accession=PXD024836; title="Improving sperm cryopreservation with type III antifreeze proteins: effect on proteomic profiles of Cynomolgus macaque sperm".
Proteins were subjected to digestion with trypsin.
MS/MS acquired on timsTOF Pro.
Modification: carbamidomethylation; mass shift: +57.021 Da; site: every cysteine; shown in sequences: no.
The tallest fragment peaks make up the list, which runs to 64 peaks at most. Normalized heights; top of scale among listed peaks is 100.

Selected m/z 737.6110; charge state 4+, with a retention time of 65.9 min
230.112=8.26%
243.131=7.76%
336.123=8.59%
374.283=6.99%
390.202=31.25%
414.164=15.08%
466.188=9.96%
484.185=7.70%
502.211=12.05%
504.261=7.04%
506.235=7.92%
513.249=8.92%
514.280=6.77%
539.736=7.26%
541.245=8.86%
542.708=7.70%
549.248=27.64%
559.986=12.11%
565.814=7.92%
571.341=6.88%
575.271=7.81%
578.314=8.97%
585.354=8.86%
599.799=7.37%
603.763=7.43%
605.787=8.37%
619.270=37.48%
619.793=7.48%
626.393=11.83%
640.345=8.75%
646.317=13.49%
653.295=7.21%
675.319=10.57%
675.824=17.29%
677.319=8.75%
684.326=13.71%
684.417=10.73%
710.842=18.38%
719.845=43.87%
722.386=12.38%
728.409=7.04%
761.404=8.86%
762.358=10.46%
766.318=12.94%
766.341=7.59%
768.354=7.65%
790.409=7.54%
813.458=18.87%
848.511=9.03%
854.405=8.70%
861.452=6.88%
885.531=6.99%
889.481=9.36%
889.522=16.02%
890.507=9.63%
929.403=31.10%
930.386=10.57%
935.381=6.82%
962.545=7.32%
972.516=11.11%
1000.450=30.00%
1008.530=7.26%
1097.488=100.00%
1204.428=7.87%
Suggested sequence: ETAEAFLGHPVTNAVITVPAYFNDSQR
Conf.: 0.90
Theoretical neutral mass: 2946.4512 Da
Mass error: -12.3 ppm
Explained intensity: 43%
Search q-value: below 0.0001
Neutral mass: 2946.415 Da
Residues the ladder does not order: E1-A5, F6-L7, G8-N13, V15-V18, P19-A20, N23-D24, S25-R27
Explained peaks:
* 1097.488 = y9
* 719.845 = b14++
* 619.270 = y5
* 390.202 = y3
* 929.403 = y7
* 549.248 = y9++
* 710.842 = b14-H2O++
* 675.824 = b13-H2O++ iso1
* 684.326 = b13++
* 502.211 = b5
* 675.319 = b13-H2O++
* 762.358 = b7
* 766.341 = y6